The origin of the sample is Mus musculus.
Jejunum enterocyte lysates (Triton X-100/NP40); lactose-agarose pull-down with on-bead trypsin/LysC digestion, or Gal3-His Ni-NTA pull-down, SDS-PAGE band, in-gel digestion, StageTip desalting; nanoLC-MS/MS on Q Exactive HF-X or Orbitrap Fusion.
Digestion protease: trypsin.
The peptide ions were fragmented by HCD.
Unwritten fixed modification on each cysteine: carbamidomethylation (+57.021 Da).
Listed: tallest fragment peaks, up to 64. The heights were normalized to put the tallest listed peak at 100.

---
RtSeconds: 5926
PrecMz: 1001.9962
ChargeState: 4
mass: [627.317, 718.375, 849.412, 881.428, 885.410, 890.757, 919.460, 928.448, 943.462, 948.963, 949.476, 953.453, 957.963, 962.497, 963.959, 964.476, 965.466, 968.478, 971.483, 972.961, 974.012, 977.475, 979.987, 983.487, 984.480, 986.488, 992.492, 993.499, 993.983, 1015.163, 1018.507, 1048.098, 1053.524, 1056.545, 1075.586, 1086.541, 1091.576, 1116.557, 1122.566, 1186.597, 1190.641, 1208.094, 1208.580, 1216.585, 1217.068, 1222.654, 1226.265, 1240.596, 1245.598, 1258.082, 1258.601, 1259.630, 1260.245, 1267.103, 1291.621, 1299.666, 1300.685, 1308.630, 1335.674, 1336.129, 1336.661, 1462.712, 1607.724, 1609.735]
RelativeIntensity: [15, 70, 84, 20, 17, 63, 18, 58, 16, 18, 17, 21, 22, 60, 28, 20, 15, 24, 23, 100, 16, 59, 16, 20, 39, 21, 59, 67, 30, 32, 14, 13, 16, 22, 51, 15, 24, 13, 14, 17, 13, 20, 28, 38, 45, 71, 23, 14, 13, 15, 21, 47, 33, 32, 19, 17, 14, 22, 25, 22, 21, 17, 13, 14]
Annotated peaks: 718.375 is y8, 849.412 is y9, 962.497 is y10, 1075.586 is y11, 1222.654 is y12, 1086.541 is y20(2+), 1208.094 is y23(2+), 983.487 is y27(3+), 1226.265 is y33(3+), 1186.597 is b10, 1299.666 is b11, 1462.712 is b12, 1216.585 is b21(2+), 1267.103 is b22(2+), 890.757 is b23(3+), 928.448 is b24(3+), 977.475 is b25(3+), 1015.163 is b26(3+), 1258.082 is b22-18(2+), 1258.601 is b22-17(2+)
Match: TQVCGILREELYQGDAFHQADTHIFIIMGASGDLAK (prob. 0.90)
PTMs: only the fixed ones | Monoisotopic mass: 4003.9561 Da | Error: -0.1 ppm | Matched intensity: 42% | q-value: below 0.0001 | Protein: Glucose-6-phosphate 1-dehydrogenase X (G6pdx, Q00612) | Residues: 10-45 | Order not fixed by the main ion series: T1-V3, C4-E9, G14-A16, F17-D21, G29-K36